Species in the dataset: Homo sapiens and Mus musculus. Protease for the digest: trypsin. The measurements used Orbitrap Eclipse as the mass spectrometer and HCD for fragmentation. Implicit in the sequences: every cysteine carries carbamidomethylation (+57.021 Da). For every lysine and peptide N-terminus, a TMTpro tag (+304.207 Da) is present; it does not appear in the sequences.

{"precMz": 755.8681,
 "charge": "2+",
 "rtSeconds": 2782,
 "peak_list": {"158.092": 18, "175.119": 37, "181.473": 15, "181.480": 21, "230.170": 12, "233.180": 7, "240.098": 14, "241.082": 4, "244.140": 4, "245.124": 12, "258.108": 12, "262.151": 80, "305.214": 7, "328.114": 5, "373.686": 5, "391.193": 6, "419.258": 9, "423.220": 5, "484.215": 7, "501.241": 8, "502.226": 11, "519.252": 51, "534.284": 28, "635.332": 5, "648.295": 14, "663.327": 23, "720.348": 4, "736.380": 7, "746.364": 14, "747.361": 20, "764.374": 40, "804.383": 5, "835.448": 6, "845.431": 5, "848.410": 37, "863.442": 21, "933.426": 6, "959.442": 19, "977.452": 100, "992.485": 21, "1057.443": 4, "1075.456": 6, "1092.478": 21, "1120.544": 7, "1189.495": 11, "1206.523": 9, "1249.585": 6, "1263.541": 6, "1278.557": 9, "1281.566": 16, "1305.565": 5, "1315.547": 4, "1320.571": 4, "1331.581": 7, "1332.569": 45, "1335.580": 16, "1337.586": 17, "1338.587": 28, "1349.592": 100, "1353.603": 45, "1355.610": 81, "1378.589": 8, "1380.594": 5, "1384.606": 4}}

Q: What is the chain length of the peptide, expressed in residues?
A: 10 residues in total.

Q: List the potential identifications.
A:
- NDETVEQESR 0.99

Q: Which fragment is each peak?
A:
  977.45 y8+
  262.15 y2+
  519.25 y4+
  764.37 b4+
  848.41 y7+
  175.12 y1+
  534.28 b2+
  663.33 b3+
  992.49 b6+
  1092.48 y9+
  863.44 b5+
  747.36 y6+
  959.44 y8-H2O+
  158.09 y1-NH3+
  746.36 b4-H2O+
  240.10 int(EQ-H2O)
  648.30 y5+
  245.12 y2-NH3+
  258.11 int(EQ)
  502.23 y4-NH3+
  419.26 b1+
  501.24 y4-H2O+
  1120.54 b7+
  736.38 a4+
  305.21 tag ion
  391.19 y3+
  835.45 a5+
  1249.59 b8+
  1075.46 y9-NH3+
  845.43 b5-H2O+
  635.33 a3+
  244.14 y2-H2O+

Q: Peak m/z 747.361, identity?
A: Ion y6+ is the peak at m/z 747.361: the last 6 residues (VEQESR), charge 1+.

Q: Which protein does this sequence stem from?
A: G-protein coupled receptor-associated sorting protein 2 (Gprasp2, Q8BUY8, Mus musculus), residues 362 to 371.

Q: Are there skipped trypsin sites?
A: The peptide contains none.